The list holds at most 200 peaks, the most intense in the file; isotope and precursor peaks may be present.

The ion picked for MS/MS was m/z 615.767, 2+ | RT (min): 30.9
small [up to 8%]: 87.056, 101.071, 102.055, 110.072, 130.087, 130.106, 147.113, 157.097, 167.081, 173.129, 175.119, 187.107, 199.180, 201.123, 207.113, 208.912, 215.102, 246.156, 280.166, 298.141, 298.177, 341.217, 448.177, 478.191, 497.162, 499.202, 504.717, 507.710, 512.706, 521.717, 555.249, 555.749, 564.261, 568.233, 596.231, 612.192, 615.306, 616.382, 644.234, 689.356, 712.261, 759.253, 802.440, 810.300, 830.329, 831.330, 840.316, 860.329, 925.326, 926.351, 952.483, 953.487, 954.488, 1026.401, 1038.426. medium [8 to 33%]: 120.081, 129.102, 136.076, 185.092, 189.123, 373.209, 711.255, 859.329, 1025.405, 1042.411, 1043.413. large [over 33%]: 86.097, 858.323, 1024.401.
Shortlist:
1. VDDEHDFPSLG, 0.98
Calculated monoisotopic mass: 1229.5200 Da
Explained intensity: 77%
Annotation: 86.097 imm L/I; 858.323 b7; 1024.401 b9-H2O; 189.123 y2; 711.255 b6; 1025.405 b9-H2O 13C; 1042.411 b9; 859.329 b7 13C; 120.081 imm F; 373.209 y4; 1043.413 b9 13C; 185.092 int(PS); 173.129 int(SL-CO); 167.081 int(PS-H2O); 712.261 b6 13C; 201.123 int(SL); 596.231 b5; 830.329 a7; 187.107 a2; 840.316 b7-H2O; 110.072 imm H; 215.102 b2; 1026.401 b9-H2O 13C2; 478.191 b8^2; 860.329 b7 13C2; 568.233 a5; 157.097 int(PS-CO); 831.330 a7 13C; 497.162 int(DDEH); 298.177 int(PSL); 102.055 imm E; 280.166 int(PSL-H2O); 521.717 b9^2; 512.706 b9-H2O^2

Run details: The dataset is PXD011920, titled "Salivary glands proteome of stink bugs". Conditions of this sample: material: salivary glands (mature females); extract: soluble protein, trypsin digest. Digestion enzyme: trypsin. The experiment used Q Exactive Plus as its mass spectrometer.